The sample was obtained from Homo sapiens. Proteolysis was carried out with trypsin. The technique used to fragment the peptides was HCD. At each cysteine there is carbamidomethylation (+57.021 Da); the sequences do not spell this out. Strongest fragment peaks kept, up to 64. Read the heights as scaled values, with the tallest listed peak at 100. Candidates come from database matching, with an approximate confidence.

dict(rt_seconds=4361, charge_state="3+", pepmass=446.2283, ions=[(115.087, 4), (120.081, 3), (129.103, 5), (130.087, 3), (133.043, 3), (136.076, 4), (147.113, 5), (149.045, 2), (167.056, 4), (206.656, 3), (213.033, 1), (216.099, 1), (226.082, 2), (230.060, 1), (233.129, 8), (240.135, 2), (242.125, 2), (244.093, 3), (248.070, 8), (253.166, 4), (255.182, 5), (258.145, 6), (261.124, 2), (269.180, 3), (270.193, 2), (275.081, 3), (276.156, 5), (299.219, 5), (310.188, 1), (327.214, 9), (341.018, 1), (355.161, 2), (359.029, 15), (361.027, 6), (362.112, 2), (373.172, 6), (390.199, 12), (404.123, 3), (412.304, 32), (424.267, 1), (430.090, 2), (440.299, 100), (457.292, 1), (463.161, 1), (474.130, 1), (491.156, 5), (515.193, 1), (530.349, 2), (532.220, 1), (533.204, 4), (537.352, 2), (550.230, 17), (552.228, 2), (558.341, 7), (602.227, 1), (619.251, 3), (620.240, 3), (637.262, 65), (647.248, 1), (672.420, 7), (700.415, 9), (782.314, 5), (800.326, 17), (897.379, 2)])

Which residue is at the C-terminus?
Lysine (K)

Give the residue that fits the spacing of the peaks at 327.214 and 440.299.
Difference 113.085, in line with leucine or isoleucine (L/I) (residue mass 113.084).

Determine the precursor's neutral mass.
It comes to 1335.663 Da, via (m/z − 1.00728) × 3.

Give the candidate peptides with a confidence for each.
LRGLPYSCNEK (very high)

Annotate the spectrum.
129.103 y1-18 | 130.087 y1-17 | 133.043 imm(C(cam)) | 136.076 imm(Y) | 147.113 y1 | 216.099 internal NE-28 | 226.082 internal NE-18 | 230.060 internal SC-18 | 233.129 internal PY-28 | 244.093 internal NE | 248.070 internal SC | 253.166 b2-17 | 258.145 y2-18 | 261.124 internal PY | 269.180 b5(2+) | 270.193 b2 | 275.081 internal CN | 276.156 y2 | 299.219 a3 | 310.188 b3-17 | 327.214 b3 | 362.112 internal SCN | 373.172 y3-17 | 390.199 y3 | 404.123 internal CNE | 412.304 a4 | 424.267 internal RGLP | 440.299 b4 | 491.156 internal SCNE | 532.220 y4-18 | 533.204 y4-17 | 537.352 b5 | 550.230 y4 | 619.251 y5-18 | 620.240 y5-17 | 637.262 y5 | 672.420 a6 | 700.415 b6 | 782.314 y6-18 | 800.326 y6 | 897.379 y7

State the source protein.
G-rich sequence factor 1 (GRSF1, Q12849), residues 254 to 264.

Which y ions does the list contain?
y1, y2, y3, y4, y5, y6 and y7.

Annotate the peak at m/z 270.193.
Ion b2 is the peak at m/z 270.193: the first 2 residues (LR), charge 1+.

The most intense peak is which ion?
m/z 440.299 is identified as b4, representing the first 4 residues (LRGL), charge 1+.